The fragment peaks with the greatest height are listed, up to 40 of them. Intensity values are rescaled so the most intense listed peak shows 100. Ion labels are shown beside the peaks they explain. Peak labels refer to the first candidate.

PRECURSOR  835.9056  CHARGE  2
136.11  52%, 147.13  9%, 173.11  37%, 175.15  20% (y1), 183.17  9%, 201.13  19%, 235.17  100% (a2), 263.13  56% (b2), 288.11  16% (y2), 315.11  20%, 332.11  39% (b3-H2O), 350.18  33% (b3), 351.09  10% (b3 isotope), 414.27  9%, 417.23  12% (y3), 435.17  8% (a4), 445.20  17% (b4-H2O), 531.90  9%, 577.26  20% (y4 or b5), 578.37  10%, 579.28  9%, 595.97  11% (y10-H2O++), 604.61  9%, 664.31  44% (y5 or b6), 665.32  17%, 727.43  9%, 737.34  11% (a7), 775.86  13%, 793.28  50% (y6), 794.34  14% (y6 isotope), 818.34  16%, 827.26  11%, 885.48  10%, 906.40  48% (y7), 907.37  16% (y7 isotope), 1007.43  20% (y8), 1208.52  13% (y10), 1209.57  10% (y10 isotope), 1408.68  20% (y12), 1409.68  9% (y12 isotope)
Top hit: YVSINSTLESC[Carbamidomethyl]ELR
Confidence: 0.99
Formula: C70H115N19O26S; Precursor error: -0.9 ppm; Cleavages seen: 9 of 13

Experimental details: The proteins had been digested by trypsin. The method of fragmentation was HCD. Fragment m/z values are accurate only to about 0.5.